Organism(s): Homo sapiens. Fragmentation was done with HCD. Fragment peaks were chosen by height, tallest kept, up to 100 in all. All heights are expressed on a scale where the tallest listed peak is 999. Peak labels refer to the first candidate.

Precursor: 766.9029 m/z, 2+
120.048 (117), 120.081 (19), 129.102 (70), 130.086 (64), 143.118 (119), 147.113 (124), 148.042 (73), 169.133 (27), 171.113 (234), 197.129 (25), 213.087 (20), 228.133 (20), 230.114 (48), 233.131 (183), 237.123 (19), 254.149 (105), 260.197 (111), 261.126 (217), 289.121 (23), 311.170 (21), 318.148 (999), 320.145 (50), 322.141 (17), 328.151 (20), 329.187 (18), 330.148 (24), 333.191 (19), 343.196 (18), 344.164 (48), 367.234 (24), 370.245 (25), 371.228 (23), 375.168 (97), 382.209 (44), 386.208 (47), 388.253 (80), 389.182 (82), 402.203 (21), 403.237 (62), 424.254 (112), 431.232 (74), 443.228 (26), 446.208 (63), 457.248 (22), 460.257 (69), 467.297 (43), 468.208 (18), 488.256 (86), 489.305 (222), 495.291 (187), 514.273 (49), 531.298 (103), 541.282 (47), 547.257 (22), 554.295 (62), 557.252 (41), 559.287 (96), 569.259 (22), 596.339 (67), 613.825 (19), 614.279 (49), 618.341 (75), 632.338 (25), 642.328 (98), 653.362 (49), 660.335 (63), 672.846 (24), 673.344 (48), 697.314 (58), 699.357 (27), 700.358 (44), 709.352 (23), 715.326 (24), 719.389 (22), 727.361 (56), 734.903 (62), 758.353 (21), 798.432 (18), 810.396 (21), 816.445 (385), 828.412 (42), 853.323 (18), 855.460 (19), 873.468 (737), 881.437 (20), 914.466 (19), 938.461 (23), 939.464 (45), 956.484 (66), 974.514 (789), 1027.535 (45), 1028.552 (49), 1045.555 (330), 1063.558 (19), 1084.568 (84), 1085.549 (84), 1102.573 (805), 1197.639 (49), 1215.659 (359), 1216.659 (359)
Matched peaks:
147.11	y1 +K
260.20	y2 +I
388.25	y3 +Q
489.31	y4 +T
618.34	y5 +E
719.39	y6 +T
816.45	y7 +P
873.47	y8 +G
974.51	y9 +T
1045.56	y10 +A
1102.57	y11 +G
1215.66	y12 +L
171.11	b2 +GL
318.15	b3 +M[+15.9949]
431.23	b4 +L
488.26	b5 +G
559.29	b6 +A
660.34	b7 +T
129.10	y1-H2O
130.09	y1-NH3
370.25	y3-H2O
371.23	y3-NH3
798.43	y7-H2O
855.46	y8-H2O
1027.54	y10-H2O
514.27	y10-H2O 2+
1084.57	y11-H2O
1085.55	y11-NH3
1197.64	y12-H2O
672.85	y13-H2O 2+
254.15	b3-CH4SO
367.23	b4-CH4SO
424.25	b5-CH4SO
495.29	b6-CH4SO
541.28	b6-H2O
596.34	b7-CH4SO
642.33	b7-H2O
653.36	b8-CH4SO
143.12	a2
403.24	a4
460.26	a5
531.30	a6
734.90	precursor-CH4SO 2+
230.11	internal-TQ
233.13	internal-LM[+15.9949]-CO
261.13	internal-LM[+15.9949]
328.15	internal-PTE
343.20	internal-TQI
389.18	internal-M[+15.9949]LGA
1216.66	y12 isotope
Ranked matches:
1. GLM[+15.9949]LGATGPTETQIK (prob. 0.99)
PTMs: oxidation on M3 | Molecular formula: C65H113N17O23S | Monoisotopic mass: 1531.7916 Da | Precursor mass error: -0.2 ppm | From protein: Protein Z-dependent protease inhibitor (SERPINA10, Q9UK55) | Residues: 111-125 | Taxon: Homo sapiens | Precursor neutral mass: 1531.791 Da